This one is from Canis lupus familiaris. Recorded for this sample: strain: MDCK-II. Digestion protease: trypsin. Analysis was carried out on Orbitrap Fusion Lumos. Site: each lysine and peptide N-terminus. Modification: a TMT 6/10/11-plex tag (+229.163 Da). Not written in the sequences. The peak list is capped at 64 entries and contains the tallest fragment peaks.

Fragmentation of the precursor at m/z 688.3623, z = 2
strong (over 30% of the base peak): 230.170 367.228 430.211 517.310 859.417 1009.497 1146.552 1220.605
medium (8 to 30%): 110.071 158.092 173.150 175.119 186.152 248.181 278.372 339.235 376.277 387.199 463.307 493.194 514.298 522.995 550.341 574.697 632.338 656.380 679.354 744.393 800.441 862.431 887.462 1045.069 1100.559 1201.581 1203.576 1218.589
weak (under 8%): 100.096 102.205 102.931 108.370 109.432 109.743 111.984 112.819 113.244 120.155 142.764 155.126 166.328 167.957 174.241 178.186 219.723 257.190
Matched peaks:
175.119	y1 +R
517.310	y4 +IQT
632.338	y5 +D
862.431	y7 +TE
1009.497	y8 +F
367.228	b1 +H
514.298	b2 +F
744.393	b4 +TE
859.417	b5 +D
430.211	b5^2+
1100.559	b7 +IQ
158.092	y1-NH3
387.199	y3-NH3
339.235	a1
679.354	precursor-H2O^2+
493.194	FTED internal
110.071	imm. H
230.170	intact tag
Peptide matches: {"HFTEDIQTR": "99%"}
PTMs: only the fixed ones
Calculated mass: 1374.7095 Da
Precursor error: +0.4 ppm
Share of listed intensity explained: 58%
Bonds covered: 6 of 8
Order not shown by the fragments: T3-E4, I6-Q7